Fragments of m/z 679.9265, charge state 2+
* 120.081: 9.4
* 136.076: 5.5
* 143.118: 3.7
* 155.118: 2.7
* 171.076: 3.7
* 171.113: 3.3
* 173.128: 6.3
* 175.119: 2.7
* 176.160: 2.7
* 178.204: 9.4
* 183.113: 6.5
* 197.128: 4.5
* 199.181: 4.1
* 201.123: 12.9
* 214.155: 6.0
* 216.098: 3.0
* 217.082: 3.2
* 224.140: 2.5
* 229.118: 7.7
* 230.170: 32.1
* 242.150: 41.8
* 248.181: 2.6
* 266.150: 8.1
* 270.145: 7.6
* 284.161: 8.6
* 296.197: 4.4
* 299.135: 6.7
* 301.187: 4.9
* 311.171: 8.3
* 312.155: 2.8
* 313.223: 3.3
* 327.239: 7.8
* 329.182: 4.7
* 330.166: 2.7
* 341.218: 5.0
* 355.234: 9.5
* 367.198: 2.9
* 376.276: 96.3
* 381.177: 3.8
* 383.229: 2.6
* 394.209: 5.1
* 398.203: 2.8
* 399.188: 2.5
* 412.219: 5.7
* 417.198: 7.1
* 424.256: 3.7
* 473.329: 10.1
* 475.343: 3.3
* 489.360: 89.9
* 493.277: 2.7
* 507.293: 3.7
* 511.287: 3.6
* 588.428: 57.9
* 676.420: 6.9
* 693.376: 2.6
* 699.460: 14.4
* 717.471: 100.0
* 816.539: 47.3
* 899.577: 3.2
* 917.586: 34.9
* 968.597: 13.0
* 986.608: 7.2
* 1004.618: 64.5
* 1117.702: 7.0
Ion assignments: 143.118 [GI-CO internal] | 171.113 [GI internal] | 173.128 [IS-CO internal] | 183.113 [IS-H2O internal] | 201.123 [IS internal] | 214.155 [a3] | 224.140 [b3-H2O] | 229.118 [VE internal] | 230.170 [tag ion] | 242.150 [b3] | 312.155 [TVE-H2O internal] | 327.239 [a4] | 330.166 [TVE internal] | 355.234 [b4] | 376.276 [y1] | 417.198 [STVE internal] | 424.256 [b5-H2O] | 489.360 [y2] | 588.428 [y3] | 699.460 [y4-H2O] | 717.471 [y4] | 816.539 [y5] | 899.577 [y6-H2O] | 917.586 [y6] | 986.608 [y7-H2O] | 1004.618 [y7] | 1117.702 [y8]
Candidates, best first: {"AGIISTVEVLK[TMT6plex]": "99%"}
Modifications: a TMT 6/10/11-plex tag on K11
Precursor mass error: +0.1 ppm
Backbone bonds with an ion: 8 of 10
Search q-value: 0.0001
Source protein: Puromycin-sensitive aminopeptidase (Npepps, Q11011)
Residues: 629-639
Species: Mus musculus
Observed mass: 1357.838 Da

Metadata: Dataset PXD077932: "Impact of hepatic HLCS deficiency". This one is from Mus musculus. Digestion enzyme: trypsin. The measurements used Orbitrap Fusion Lumos as the mass spectrometer and HCD for fragmentation.